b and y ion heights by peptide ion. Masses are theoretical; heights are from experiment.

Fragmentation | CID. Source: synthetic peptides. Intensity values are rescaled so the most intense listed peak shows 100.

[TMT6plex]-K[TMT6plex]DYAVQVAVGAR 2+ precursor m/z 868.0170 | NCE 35
303.178 3 y3
402.246 3 y4
473.283 8 y5
572.352 5 y6
582.345 30 b6++
587.428 17 b1
631.879 43 b7++
667.398 64 b8++
700.410 10 y7
702.455 96 b2
716.932 26 b9++
745.443 12 b10++
780.961 17 b11++
799.478 8 y8
870.516 1 y9
936.555 9 b4
1033.579 100 y10
1035.624 16 b5
1148.606 33 y11
1163.682 13 b6
1262.751 12 b7
1333.788 11 b8
1432.856 10 b9
1489.878 3 b10
1560.915 16 b11

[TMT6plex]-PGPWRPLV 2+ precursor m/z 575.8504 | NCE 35
231.170 3 y2
328.223 8 y3
384.244 9 b2
412.242 48 b5++
460.769 81 b6++
481.297 3 b3
484.324 2 y4
517.311 100 b7++
667.377 9 b4
767.456 10 y6
823.478 6 b5
824.478 9 y7
920.530 2 b6
1033.615 1 b7

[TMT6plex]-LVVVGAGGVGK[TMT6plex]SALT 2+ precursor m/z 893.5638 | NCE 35
343.254 8 b1
442.323 12 b2
541.391 17 b3
545.327 2 y10++
640.460 15 b4
672.906 1 y13++
697.481 10 b5
698.458 17 b11++
741.974 11 b12++
748.477 6 y5
768.518 22 b6
777.493 37 b13++
805.498 12 y6
825.540 12 b7
834.035 100 b14++
882.561 3 b8
904.567 2 y7
961.588 3 y8
981.629 5 b9
1018.609 11 y9
1038.651 4 b10
1089.646 4 y10
1146.668 22 y11
1245.736 10 y12
1344.805 8 y13
1443.873 6 y14

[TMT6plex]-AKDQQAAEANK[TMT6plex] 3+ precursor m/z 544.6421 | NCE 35
272.668 2 b3++
281.182 2 y3++
301.207 2 b1
336.698 5 b4++
345.703 4 y4++
376.276 30 y1
381.221 5 y5++
400.727 18 b5++
416.740 9 y6++
429.302 8 b2
436.245 45 b6++
471.764 62 b7++
480.769 11 y7++
490.319 79 y2
536.285 71 b8++
561.356 66 y3
571.804 100 b9++
602.312 3 y9++
628.825 33 b10++
672.388 11 b4
690.398 49 y4
761.435 27 y5
800.446 5 b5
832.473 9 y6
871.484 9 b6
942.521 5 b7

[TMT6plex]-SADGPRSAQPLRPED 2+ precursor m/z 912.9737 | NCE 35
317.202 2 b1
360.140 3 y3
388.239 2 b2
450.740 1 b7++
503.266 57 b3
560.288 2 b4
584.807 2 y10++
598.815 1 b10++
655.357 2 b11++
661.844 100 y12++
719.358 3 y13++
726.378 6 y6
733.407 23 b12++
754.876 2 y14++
781.934 4 b13++
813.442 3 b6
846.455 69 b14++
854.437 2 y7
900.474 1 b7
925.474 2 y8
971.511 1 b8
1012.506 5 y9
1099.569 5 b9
1309.706 1 b11
1322.681 32 y12

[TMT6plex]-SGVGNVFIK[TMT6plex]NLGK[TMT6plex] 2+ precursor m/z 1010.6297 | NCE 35
317.202 12 b1
374.224 21 b2
376.276 97 y1
433.297 33 y2
473.292 52 b3
530.314 24 b4
546.381 24 y3
565.887 6 y6++
639.421 21 y7++
644.357 88 b5
660.424 70 y4
680.921 21 b9++
688.955 18 y8++
737.943 52 b10++
743.425 88 b6
745.977 15 y9++
774.487 42 y10++
794.485 45 b11++
822.995 24 b12++
824.022 12 y11++
852.532 73 y12++
890.493 73 b7
1003.577 24 b8
1017.682 70 y5
1130.766 52 y6
1277.835 100 y7
1360.835 48 b9
1376.903 42 y8
1474.878 36 b10
1490.946 15 y9
1547.967 79 y10
1587.962 42 b11
1644.984 39 b12
1647.036 12 y11
1704.057 24 y12

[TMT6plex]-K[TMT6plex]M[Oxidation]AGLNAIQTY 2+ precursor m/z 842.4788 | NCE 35
283.129 1 y2
411.187 4 y3
488.307 2 b5++
545.328 13 b6++
580.847 35 b7++
587.428 4 b1
637.389 55 b8++
701.418 100 b9++
734.464 3 b2
751.942 65 b10++
805.501 2 b3
975.606 5 b5
1089.649 4 b6
1097.530 2 y10
1160.686 7 b7
1273.770 21 b8
1401.829 1 b9